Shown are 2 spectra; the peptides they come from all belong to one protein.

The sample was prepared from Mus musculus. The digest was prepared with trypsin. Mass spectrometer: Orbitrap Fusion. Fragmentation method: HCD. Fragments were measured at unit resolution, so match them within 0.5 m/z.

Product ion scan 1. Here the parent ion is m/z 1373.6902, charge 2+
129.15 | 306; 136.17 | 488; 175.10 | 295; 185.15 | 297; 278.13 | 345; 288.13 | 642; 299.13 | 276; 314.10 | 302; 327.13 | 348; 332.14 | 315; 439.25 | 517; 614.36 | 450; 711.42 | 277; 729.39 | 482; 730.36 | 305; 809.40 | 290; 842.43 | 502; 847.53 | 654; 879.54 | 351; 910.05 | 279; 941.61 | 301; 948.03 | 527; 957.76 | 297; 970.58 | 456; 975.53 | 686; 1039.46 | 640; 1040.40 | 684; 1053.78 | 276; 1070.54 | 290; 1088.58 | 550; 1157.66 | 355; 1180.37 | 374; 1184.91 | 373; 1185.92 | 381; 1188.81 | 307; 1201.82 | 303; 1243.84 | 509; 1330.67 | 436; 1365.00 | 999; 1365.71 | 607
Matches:
1. ATAQNKDLQWEMELLQSELTELR (prob. 99%)
Peak labels:
| m/z | ion |
|---|---|
| 1365.00 | prec-18(2+) |
| 975.53 | y8 |
| 847.53 | y7 |
| 288.13 | y2 |
| 1088.58 | y9 |
| 842.43 | b8 |
| 729.39 | b7 |
| 970.58 | b9 |
| 614.36 | b6 |
| 1330.67 | y11 |
| 1201.82 | y10 |
| 175.10 | y1 |
| 1070.54 | y9-18 |
| 711.42 | b7-18 |

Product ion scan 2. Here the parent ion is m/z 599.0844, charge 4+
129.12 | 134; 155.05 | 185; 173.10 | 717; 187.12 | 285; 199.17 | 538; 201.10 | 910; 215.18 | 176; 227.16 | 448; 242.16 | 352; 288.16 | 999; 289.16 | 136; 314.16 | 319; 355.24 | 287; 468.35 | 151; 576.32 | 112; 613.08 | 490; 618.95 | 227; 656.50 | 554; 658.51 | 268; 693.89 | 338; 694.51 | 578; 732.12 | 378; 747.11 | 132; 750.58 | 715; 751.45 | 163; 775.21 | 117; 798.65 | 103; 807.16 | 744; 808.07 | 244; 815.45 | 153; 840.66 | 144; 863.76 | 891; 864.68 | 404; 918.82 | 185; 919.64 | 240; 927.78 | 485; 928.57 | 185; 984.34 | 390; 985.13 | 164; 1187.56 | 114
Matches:
1. AELLLQLLLAKEQDHFQDLR (prob. 99%)
Peak labels:
| m/z | ion |
|---|---|
| 288.16 | y2 |
| 201.10 | b2 |
| 863.76 | y14(2+) |
| 807.16 | y13(2+) |
| 173.10 | a2 |
| 750.58 | y12(2+) |
| 656.50 | y16(3+) |
| 927.78 | y15(2+) |
| 984.34 | y16(2+) |
| 732.12 | y18(3+) or b13(2+) |
| 693.89 | y11(2+) |
| 314.16 | b3 |
| 658.51 | y10(2+) |
| 618.95 | y15(3+) |
| 815.45 | y6 |
| 1187.56 | y9 |
| 576.32 | y14(3+) |

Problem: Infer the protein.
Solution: Disks large homolog 5 (Dlg5, E9Q9R9).